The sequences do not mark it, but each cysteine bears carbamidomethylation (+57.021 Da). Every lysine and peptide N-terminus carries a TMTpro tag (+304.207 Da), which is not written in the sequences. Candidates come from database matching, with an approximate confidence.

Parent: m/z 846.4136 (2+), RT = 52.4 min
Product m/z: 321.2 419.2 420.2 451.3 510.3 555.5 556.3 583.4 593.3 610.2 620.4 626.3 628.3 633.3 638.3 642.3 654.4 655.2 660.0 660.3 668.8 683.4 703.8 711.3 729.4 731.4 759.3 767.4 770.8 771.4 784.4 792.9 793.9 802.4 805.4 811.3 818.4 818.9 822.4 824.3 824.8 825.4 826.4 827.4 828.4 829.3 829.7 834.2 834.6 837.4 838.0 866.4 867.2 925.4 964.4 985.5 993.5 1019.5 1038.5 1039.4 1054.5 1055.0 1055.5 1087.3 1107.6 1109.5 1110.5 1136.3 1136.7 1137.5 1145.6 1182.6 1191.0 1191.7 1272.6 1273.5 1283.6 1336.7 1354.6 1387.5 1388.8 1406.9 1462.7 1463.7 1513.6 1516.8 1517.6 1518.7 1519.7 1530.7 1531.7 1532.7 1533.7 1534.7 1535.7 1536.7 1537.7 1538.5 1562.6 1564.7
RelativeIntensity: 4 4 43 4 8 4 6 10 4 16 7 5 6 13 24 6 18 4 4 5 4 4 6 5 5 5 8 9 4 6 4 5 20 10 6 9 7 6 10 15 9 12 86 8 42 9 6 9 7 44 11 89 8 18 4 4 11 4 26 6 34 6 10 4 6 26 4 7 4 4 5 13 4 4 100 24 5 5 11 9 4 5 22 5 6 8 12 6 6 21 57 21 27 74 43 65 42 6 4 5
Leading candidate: DYAGDVEQTAYR
How sure: 99%
Runners-up: none found
Modified residues: only the fixed ones
Chemical formula: C67[13C]7H111N17[15N]2O26
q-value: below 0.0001
Stretches of unproven order: none
Ion assignments: 321.2 -> y2-NH3 | 420.2 -> b1 | 510.3 -> y4 | 583.4 -> b2 | 620.4 -> y5-H2O | 626.3 -> a3 | 638.3 -> y5 | 654.4 -> b3 | 655.2 -> b3 M+1 | 683.4 -> a4 | 711.3 -> b4 | 767.4 -> y6 | 826.4 -> b5 | 827.4 -> b5 M+1 | 837.4 -> precursor-H2O 2+ | 866.4 -> y7 | 925.4 -> b6 | 964.4 -> y8-NH3 | 1038.5 -> y9 | 1039.4 -> y9 M+1 | 1054.5 -> b7 | 1109.5 -> y10 | 1110.5 -> y10 M+1 | 1182.6 -> b8 | 1272.6 -> y11 | 1273.5 -> y11 M+1 | 1283.6 -> b9 | 1336.7 -> b10-H2O | 1354.6 -> b10 | 1517.6 -> b11 | 1518.7 -> b11 M+1

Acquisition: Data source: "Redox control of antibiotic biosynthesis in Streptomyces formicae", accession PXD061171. Sample origin: Streptomyces formicae. Sample conditions: material: whole-cell biomass; medium: SFM agar; time: 5 days growth. The peptides come from proteins digested with trypsin. These are CID spectra acquired on Orbitrap Eclipse. Low-resolution MS/MS; allow 0.5 m/z on fragment masses.